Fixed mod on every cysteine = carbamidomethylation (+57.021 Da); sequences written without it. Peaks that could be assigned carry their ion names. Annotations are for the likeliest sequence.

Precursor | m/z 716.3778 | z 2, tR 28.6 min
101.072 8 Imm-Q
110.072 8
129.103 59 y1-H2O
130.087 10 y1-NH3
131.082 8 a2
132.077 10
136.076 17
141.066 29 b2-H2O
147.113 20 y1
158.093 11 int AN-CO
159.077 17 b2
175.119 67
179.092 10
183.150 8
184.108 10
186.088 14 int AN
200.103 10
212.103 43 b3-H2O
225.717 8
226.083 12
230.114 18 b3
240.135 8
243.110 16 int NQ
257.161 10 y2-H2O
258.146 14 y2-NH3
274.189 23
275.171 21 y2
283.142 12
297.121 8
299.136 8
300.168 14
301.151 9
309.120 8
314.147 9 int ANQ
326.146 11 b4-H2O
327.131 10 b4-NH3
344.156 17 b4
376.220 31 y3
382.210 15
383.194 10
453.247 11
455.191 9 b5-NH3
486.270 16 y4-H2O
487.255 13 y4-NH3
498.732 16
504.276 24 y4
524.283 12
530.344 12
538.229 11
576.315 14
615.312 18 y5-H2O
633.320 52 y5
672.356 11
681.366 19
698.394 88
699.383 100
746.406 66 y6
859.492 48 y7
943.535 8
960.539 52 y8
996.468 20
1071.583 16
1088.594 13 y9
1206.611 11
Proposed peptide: GTANQTLLEQTQK, probability 99%
Theoretical neutral mass: 1430.7365 Da; Precursor error: +3.2 ppm; Intensity explained: 52%; Cleavages seen: 11 of 12; Order not fixed by the main ion series: G1-T2

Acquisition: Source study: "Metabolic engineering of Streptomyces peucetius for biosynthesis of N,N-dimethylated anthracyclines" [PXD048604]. Organism of origin: Streptomyces peucetius subsp. caesius. Proteins were cut into peptides with trypsin. Fragmentation by HCD; spectra measured on Q Exactive HF.